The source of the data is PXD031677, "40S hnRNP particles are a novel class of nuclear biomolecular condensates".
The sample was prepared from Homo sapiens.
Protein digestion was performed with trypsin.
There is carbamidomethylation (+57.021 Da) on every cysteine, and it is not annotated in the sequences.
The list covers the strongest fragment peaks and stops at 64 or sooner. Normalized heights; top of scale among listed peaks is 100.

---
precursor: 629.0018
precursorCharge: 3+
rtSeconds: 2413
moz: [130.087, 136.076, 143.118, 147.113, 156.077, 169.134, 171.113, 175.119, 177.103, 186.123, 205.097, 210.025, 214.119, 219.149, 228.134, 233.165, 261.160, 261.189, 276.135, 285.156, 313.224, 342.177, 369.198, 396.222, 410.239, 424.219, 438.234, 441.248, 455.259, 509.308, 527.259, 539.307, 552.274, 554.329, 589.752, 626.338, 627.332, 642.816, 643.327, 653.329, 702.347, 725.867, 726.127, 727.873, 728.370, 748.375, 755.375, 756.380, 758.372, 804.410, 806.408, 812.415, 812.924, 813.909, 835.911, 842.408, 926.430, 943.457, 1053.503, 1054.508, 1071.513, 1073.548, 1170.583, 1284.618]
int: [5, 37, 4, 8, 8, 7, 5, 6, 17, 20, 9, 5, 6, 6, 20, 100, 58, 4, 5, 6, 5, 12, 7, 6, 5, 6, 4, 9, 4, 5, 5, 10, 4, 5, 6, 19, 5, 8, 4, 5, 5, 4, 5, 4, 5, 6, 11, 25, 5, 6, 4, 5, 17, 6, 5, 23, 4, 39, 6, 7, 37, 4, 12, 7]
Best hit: LFIGGLNVQTSESGLRGH
Confidence in the match: almost certain
Alternatives: none in contention
Modified residues: none
Elemental formula: C82H133N25O26
Explained intensity: 69%
From protein: Heterogeneous nuclear ribonucleoprotein A0 (HNRNPA0, Q13151)
Protein positions: 9-26
Species: Homo sapiens
Measured neutral mass: 1883.984 Da
Residues whose order the peaks leave open: L1-F2, G5-L6, G14-L15, R16-G17
Fragment assignments: internal IG-CO (143.118), y_1 (156.077), internal IG (171.113), internal NV-CO (186.123), internal NV (214.119), internal LN (228.134), a_2 (233.165), b_2 (261.160), internal GLN (285.156), internal NVQ (342.177), y_3 (369.198), internal LNVQ (455.259), y_10-H2O^2 (527.259), y_5 (539.307), y_6 (626.338), y_12^2 (642.816), y_14^2 (727.873), y_14^2+i (728.370), y_7 (755.375), y_15^2 (756.380), y_16-NH3^2 (804.410), y_16^2 (812.924), y_8 (842.408), y_9-NH3 (926.430), y_9 (943.457), y_10-H2O (1053.503), y_10-H2O+i (1054.508), y_10 (1071.513), y_11 (1170.583), y_12 (1284.618)